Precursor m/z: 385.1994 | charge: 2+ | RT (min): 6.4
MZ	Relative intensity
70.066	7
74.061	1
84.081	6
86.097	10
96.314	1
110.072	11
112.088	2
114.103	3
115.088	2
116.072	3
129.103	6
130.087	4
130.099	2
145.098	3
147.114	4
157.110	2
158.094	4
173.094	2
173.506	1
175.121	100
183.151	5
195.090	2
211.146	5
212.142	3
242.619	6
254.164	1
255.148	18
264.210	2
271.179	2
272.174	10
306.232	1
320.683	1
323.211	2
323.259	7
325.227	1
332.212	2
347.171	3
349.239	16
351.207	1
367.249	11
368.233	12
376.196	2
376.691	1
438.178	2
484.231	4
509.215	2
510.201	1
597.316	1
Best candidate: DHDAAIK (probable)
Molecular formula: C32H52N10O12
Monoisotopic mass: 768.3766 Da
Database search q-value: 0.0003
From protein: Anaphase-promoting complex subunit CDC27 (CDC27, P38042)
Location: 555-561
Taxon: Saccharomyces cerevisiae
Stretches of unproven order: D1-A5
Interpreted peaks: 84.081: immonium K-NH3 | 86.097: immonium L/I | 110.072: immonium H | 129.103: y1-H2O | 130.087: y1-NH3 | 147.114: y1 | 376.196: p-H2O++ | 510.201: b5

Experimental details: In terms of species, the sample is from Saccharomyces cerevisiae. Sample details: method: nano C18 LC, Orbitrap Fusion DDA, label-free. The protease here was trypsin. The method of fragmentation was HCD.